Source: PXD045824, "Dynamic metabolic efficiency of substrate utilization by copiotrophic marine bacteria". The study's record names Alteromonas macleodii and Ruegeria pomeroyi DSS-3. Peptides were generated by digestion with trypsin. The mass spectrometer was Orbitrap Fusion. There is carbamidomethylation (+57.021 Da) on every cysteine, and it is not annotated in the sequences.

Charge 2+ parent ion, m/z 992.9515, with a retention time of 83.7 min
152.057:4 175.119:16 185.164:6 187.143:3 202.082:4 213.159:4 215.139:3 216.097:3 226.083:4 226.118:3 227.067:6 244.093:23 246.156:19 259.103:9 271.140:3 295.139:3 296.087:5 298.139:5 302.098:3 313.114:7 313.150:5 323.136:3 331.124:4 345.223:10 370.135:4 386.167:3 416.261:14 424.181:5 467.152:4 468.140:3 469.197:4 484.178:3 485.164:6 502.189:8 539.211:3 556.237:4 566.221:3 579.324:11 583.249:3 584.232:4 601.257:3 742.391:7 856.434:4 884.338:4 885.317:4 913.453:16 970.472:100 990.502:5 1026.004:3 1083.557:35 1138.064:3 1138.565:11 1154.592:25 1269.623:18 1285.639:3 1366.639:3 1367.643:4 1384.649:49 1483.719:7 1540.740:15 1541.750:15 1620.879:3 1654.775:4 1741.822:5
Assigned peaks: {"175.119": "y1 +R", "246.156": "y2 +A", "345.223": "y3 +V", "416.261": "y4 +A", "579.324": "y5 +Y", "742.391": "y6 +Y", "856.434": "y7 +N", "913.453": "y8 +G", "970.472": "y9 +G", "1083.557": "y10 +I", "1154.592": "y11 +A", "1269.623": "y12 +D", "1384.649": "y13 +D", "1483.719": "y14 +V", "1540.740": "y15 +G", "1654.775": "y16 +N", "1741.822": "y17 +S", "244.093": "b2 +DQ", "331.124": "b3 +S", "502.189": "b5 +NG", "601.257": "b6 +V", "1366.639": "y13-H2O", "226.083": "b2-H2O", "227.067": "b2-NH3", "313.114": "b3-H2O", "484.178": "b5-H2O", "485.164": "b5-NH3", "583.249": "b6-H2O", "584.232": "b6-NH3", "884.338": "b9-H2O", "885.317": "b9-NH3", "216.097": "a2", "202.082": "int(SN)", "259.103": "int(SNG)", "271.140": "int(NGV)", "302.098": "int(DDA)", "386.167": "int(NGVD)", "1367.643": "y13-H2O isotope", "1541.750": "y15 isotope"}
Ranked matches:
1) DQSNGVDDAIGGNYYAVAR: 0.99
Modifications: none
Molecular formula: C83H125N25O32
Bond coverage: 17 of 18
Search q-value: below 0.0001
Taxon: Ruegeria pomeroyi